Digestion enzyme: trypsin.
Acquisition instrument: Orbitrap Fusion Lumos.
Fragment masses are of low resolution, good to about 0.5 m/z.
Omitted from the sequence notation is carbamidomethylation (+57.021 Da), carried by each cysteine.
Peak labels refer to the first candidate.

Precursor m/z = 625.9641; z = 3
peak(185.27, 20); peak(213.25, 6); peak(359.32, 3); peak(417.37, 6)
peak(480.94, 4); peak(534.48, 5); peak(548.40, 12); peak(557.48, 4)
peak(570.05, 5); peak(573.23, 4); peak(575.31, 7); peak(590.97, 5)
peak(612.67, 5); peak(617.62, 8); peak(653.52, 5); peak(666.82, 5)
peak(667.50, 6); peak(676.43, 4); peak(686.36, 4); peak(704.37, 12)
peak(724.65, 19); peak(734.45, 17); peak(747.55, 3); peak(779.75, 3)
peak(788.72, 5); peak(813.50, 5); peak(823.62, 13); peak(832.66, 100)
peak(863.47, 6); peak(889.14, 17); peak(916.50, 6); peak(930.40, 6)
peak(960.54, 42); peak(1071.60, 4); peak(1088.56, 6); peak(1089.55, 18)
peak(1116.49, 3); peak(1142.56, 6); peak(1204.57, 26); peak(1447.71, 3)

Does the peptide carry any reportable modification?
Negative.

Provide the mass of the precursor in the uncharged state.
The calculation (m/z − 1.00728) × 3 returns 1874.870 Da.

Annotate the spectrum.
417.37 -> y3 +LER; 548.40 -> y4 +M; 734.45 -> y5 +W; 863.47 -> y6 +E; 960.54 -> y7 +P; 480.94 -> y7^2+; 1089.55 -> y8 +E; 1204.57 -> y9 +D; 666.82 -> y10^2+ +K; 1447.71 -> y11 +D; 724.65 -> y11^2+; 832.66 -> y13^2+ +SE; 889.14 -> y14^2+ +I; 213.25 -> b2 +VI; 916.50 -> b8; 1142.56 -> b10 +PE; 1071.60 -> y8-H2O; 823.62 -> y13-H2O^2+; 185.27 -> a2

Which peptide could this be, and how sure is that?
VISEDKDEPEWMLER
Match probability: 99%

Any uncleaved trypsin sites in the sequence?
The peptide has 1, after K6.